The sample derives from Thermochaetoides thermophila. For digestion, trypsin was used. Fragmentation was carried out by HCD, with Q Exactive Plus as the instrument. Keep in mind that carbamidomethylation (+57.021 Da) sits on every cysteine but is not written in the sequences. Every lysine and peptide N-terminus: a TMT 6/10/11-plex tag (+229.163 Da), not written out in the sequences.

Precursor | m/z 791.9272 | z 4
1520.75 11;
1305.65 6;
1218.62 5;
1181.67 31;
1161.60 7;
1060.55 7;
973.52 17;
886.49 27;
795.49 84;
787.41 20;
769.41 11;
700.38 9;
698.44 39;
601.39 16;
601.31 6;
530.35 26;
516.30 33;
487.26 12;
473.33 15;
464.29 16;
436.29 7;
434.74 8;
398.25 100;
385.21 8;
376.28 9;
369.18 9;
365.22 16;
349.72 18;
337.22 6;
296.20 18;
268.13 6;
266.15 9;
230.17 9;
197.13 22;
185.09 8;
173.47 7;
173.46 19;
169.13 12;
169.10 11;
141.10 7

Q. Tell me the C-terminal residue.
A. Lysine, symbol K.

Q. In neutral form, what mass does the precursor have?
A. Subtract 1.00728 from the m/z and multiply the result by 4: 3163.680 Da.

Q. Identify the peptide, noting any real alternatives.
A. ASQPSSVSSTGSSQPAPVVPSTTPPAGPK
Confidence in the match: 99%

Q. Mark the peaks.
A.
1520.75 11 b_14;
1305.65 6 b_12;
1218.62 5 b_11;
1181.67 31 y_10;
1161.60 7 b_10;
1060.55 7 b_9;
973.52 17 b_8;
886.49 27 b_7;
795.49 84 y_6;
787.41 20 b_6;
769.41 11 b_6-H2O;
700.38 9 b_5;
698.44 39 y_5;
601.39 16 y_4;
601.31 6 unknown;
530.35 26 y_3;
516.30 33 b_3;
487.26 12 unknown;
473.33 15 y_2;
464.29 16 internal PAPVV;
436.29 7 unknown;
434.74 8 unknown;
398.25 100 y_6^2;
385.21 8 internal VPST;
376.28 9 y_1;
369.18 9 unknown;
365.22 16 internal PAPV;
349.72 18 y_5^2;
337.22 6 unknown;
296.20 18 internal PVV;
268.13 6 unknown;
266.15 9 internal PAP;
230.17 9 tag ion;
197.13 22 internal PV;
185.09 8 internal PS;
173.47 7 unknown;
173.46 19 unknown;
169.13 12 internal PV-CO;
169.10 11 internal PA;
141.10 7 internal PA-CO

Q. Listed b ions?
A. b3, b5, b6, b7, b8, b9, b10, b11, b12 and b14.

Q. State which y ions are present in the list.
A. y1, y2, y3, y4, y5, y6 and y10.

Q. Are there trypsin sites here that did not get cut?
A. The peptide contains none.